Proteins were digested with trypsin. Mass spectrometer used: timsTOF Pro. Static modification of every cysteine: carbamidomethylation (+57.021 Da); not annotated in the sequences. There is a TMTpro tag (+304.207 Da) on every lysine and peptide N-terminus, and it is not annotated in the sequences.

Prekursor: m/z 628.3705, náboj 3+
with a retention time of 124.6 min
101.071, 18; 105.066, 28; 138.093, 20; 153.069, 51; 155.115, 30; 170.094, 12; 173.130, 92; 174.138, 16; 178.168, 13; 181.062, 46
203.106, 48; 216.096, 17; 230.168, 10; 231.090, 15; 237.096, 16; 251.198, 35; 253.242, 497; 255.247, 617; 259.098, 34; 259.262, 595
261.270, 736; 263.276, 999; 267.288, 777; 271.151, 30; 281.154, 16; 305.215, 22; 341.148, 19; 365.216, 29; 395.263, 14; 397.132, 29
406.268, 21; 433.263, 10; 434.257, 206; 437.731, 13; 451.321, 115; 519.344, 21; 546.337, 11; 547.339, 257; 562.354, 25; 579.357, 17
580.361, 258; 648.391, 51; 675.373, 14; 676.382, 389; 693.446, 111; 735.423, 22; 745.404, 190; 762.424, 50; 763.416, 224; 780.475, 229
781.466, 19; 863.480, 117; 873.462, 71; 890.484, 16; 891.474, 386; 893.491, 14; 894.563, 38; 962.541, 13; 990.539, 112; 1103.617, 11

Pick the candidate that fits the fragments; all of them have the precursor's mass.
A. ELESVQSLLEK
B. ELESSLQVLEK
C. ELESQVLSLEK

It is C, ELESQVLSLEK.

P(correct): 0.99
Annotated peaks: imm(Q) (101.071), intact tag (305.215), b1 (434.257), y1 (451.321), a2 (519.344), b2 (547.339), y2-H2O (562.354), y2 (580.361), a3 (648.391), b3 (676.382), y3 (693.446), a4 (735.423), b4-H2O (745.404), b4 (763.416), y4 (780.475), a5 (863.480), b5-H2O (873.462), b5 (891.474), a6 (962.541), b6 (990.539), b7 (1103.617)